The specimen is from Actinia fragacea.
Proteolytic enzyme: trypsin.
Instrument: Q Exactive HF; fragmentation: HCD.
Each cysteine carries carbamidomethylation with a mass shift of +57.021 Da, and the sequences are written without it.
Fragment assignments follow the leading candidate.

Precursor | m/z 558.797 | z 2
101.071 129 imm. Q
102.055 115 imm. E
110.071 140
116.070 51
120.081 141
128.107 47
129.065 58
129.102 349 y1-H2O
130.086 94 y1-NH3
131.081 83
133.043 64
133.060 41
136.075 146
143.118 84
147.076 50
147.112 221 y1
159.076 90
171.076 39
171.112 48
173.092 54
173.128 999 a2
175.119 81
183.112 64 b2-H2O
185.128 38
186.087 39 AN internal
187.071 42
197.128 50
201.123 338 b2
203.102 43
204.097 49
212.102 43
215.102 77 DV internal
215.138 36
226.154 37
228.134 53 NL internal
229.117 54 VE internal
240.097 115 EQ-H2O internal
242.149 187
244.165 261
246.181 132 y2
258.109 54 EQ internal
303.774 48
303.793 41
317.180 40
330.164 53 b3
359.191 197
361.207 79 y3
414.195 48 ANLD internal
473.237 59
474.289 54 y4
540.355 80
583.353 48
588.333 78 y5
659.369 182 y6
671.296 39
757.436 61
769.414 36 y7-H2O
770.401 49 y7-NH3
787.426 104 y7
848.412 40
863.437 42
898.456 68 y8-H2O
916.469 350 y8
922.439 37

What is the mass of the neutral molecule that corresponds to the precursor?
Taking the proton mass 1.00728 off the m/z and then multiplying by 2 gives 1115.579 Da.

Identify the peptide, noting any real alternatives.
TVEQANLDVK 0.99

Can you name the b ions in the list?
b2 and b3.

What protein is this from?
Titin-like isoform X8 (LOC116288075, A0A6P8H5C3, Actinia tenebrosa), residues 8175 to 8184.

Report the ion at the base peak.
The annotation at m/z 173.128 is a2, which stands for the first 2 residues (TV), charge 1+, minus CO.

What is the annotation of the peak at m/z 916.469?
The identity of the m/z 916.469 peak is y8: the last 8 residues (EQANLDVK), charge 1+.